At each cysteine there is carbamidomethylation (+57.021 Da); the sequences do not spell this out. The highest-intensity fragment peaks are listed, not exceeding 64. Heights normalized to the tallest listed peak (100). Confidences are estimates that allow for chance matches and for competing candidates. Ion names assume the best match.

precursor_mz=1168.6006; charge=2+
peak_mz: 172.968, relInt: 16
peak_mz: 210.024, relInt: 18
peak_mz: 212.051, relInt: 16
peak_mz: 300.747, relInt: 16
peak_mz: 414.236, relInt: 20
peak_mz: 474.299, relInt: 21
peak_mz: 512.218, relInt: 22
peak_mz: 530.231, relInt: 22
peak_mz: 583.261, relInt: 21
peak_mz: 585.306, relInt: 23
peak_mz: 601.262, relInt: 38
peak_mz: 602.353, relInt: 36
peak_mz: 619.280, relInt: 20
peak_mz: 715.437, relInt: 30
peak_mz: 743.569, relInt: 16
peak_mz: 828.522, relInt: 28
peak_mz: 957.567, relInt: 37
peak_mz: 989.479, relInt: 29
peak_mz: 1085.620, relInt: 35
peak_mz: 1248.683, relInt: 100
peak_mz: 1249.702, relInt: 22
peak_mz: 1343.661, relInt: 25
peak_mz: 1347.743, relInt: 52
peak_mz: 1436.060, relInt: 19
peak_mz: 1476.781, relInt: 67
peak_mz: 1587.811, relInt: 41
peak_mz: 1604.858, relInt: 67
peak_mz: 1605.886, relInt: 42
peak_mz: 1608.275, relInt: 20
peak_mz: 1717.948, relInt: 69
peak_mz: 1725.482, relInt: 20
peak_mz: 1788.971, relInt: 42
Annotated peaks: 1248.683 -> y10 | 1717.948 -> y14 | 1604.858 -> y13 | 1476.781 -> y12 | 1347.743 -> y11 | 1788.971 -> y15 | 1587.811 -> y13-NH3 | 601.262 -> b6-H2O | 957.567 -> y8 | 602.353 -> y5 | 1085.620 -> y9 | 715.437 -> y6 | 989.479 -> b9 | 828.522 -> y7 | 530.231 -> b5-H2O | 474.299 -> y4 | 619.280 -> b6
Putative peptide: ESLSMAIQEVYQELIQDVLK (confidence 99%)
Mods: none
Elemental formula: C103H170N24O35S
Error: -4.9 ppm
Matched intensity: 70%
Cleavages seen: 12 of 19
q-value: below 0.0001
Precursor neutral mass: 2335.187 Da
Order not shown by the fragments: E1-M5, D17-K20

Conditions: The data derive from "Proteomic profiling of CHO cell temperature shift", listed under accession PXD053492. The sample was sourced from Cricetulus griseus. The study asks how lowering culture temperature changes the proteome of a monoclonal antibody-producing CHO-K1 cell line. Shake-flask cultures were grown at 37 °C, and after 48 h some flasks were shifted to 31 °C while the others stayed at 37 °C. Cells were sampled for label-free LC-MS/MS proteomics. Experimental condition: strain: CHO-K1 (monoclonal antibody producing); material: cells; medium: SFM-II; treatment: temperature shift to 31 °C. Proteins were digested with trypsin. Run on Orbitrap Eclipse, fragmented with HCD.